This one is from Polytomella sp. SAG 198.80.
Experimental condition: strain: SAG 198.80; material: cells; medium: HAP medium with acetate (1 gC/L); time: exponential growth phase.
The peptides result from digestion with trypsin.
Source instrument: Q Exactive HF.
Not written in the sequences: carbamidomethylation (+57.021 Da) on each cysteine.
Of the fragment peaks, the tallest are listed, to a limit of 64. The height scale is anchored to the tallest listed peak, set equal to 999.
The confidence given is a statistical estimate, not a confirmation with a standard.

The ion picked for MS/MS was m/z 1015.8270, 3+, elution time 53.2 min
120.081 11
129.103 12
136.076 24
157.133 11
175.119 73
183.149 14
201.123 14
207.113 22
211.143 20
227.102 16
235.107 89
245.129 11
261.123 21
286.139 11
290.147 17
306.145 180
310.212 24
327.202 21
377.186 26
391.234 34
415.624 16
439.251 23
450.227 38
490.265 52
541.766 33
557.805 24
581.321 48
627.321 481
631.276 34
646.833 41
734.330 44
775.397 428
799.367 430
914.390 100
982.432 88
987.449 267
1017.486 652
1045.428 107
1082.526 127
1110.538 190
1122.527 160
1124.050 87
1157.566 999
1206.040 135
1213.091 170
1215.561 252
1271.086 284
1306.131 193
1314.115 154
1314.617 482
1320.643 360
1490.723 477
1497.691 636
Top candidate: YAAIAQNAGLVPIVEPEILMDGDHSIDR plus a potassium ion in place of a proton (+37.956 Da), site not determined
Probability correct: 0.40
Alternatives: n/a
Precursor neutral mass: 3044.459 Da
Fragment matches: y1 = 175.12 | y2 = 290.15 | y5 = 627.32 | y7 = 799.37 | y8 = 914.39 | y9 = 1045.43 | y13 = 1497.69 | y17++ = 987.45 | y21++ = 1157.57 | y24++ = 1314.12 | b2 = 235.11 | b3 = 306.15 | b5 = 490.27 | a2 = 207.11 | internal PI-CO = 183.15 | internal SI = 201.12 | internal PI = 211.14 | internal PE = 227.10 | internal LVP = 310.21 | internal AAIA = 327.20 | Imm-Y = 136.08